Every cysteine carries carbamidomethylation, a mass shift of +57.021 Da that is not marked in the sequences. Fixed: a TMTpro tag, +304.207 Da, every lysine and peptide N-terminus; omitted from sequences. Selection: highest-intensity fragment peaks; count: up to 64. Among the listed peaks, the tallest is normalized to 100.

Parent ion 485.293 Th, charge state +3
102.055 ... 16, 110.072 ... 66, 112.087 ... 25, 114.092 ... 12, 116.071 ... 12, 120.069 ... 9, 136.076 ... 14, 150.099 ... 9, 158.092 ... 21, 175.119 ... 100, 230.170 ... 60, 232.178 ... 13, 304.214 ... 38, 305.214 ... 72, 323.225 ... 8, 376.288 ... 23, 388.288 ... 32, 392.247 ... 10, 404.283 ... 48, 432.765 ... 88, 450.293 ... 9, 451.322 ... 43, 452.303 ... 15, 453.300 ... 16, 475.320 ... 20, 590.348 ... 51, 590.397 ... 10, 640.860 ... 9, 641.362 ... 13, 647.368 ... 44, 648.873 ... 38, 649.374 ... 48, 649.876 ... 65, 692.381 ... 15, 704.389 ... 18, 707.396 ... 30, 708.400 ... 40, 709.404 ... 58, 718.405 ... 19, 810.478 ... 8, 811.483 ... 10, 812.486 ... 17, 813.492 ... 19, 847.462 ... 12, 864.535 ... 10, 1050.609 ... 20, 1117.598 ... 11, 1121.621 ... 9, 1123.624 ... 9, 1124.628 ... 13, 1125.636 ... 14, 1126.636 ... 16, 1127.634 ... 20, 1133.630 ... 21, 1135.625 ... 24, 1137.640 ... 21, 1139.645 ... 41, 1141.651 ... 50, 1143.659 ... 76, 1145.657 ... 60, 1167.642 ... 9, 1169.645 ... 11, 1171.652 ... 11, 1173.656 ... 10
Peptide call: VADGAEKR
Confidence: 99%
Modified residues: only the fixed ones
Matched intensity: 33%
Backbone bonds with an ion: 7 of 7
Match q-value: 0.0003
Peak assignments: 102.055 is E immonium, 112.087 is R-NH3 immonium, 158.092 is y1-NH3, 175.119 is y1, 304.214 is y2 2+, 305.214 is cleaved tag, 376.288 is a1, 404.283 is b1, 432.765 is y5 2+, 475.320 is b2, 590.348 is b3, 590.397 is y2-NH3, 647.368 is b4, 718.405 is b5

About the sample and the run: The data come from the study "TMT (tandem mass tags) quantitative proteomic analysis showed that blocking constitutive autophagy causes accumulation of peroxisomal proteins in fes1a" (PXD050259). The sample derives from Arabidopsis thaliana. Conditions of this sample: material: seedlings; medium: MS solid medium. The digesting enzyme was trypsin. Data were collected with HCD fragmentation on Q Exactive HF.